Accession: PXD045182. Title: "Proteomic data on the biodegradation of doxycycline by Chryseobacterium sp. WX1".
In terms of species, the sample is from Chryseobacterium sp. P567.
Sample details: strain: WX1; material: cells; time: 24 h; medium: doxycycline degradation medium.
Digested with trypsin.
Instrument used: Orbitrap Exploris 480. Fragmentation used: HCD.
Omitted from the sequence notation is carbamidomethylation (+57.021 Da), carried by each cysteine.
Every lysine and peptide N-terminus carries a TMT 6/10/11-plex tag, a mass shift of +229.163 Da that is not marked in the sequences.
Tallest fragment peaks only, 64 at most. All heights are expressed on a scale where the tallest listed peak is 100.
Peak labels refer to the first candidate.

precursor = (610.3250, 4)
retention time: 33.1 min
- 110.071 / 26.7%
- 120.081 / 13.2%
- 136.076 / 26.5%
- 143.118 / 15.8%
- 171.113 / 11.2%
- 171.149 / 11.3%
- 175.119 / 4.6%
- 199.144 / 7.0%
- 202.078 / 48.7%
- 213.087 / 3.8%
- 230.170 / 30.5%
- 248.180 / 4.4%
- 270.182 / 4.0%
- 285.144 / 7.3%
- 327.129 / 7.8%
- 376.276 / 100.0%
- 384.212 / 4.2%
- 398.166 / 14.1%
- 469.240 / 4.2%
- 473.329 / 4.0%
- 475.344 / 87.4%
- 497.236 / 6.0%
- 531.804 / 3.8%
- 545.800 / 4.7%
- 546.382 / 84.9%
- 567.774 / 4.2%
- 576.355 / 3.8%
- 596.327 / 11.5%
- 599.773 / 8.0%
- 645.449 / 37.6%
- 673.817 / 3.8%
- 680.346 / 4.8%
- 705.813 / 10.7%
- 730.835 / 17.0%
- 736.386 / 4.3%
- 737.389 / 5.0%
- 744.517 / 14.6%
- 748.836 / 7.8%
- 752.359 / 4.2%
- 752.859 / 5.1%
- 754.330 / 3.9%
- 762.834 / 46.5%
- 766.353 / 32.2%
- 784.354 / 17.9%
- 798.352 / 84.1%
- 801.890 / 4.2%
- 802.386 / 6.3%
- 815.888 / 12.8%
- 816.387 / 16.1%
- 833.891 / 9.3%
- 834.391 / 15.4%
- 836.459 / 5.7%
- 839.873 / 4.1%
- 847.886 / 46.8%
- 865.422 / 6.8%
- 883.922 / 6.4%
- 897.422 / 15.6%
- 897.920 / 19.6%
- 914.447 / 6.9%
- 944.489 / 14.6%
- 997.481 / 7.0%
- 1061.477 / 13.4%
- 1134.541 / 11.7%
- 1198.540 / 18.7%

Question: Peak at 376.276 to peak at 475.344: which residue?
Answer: The gap equals 99.068 and corresponds to valine (V), which has a residue mass of 99.068.

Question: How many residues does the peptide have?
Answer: Number of residues: 18.

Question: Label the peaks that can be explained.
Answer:
  110.071 imm H
  120.081 imm F
  136.076 imm Y
  143.118 AV-CO internal
  171.113 AV internal
  171.149 VV-CO internal
  199.144 VV internal
  213.087 PD internal
  230.170 tag ion
  270.182 AVV internal
  327.129 PDN internal
  376.276 y1
  398.166 PDNA internal
  475.344 y2
  497.236 PDNAV internal
  546.382 y3
  599.773 b8++
  645.449 y4
  680.346 b4
  705.813 b10++
  744.517 y5
  762.834 b11++
  798.352 b12++
  836.459 y13++
  847.886 b13++
  897.422 b14++
  897.920 b14++ iso1
  914.447 b6
  997.481 b7-CH4SO
  1061.477 b7
  1134.541 b8-CH4SO
  1198.540 b8

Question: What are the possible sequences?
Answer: TEGYSFM(ox)HPDNAVVVAVK 99%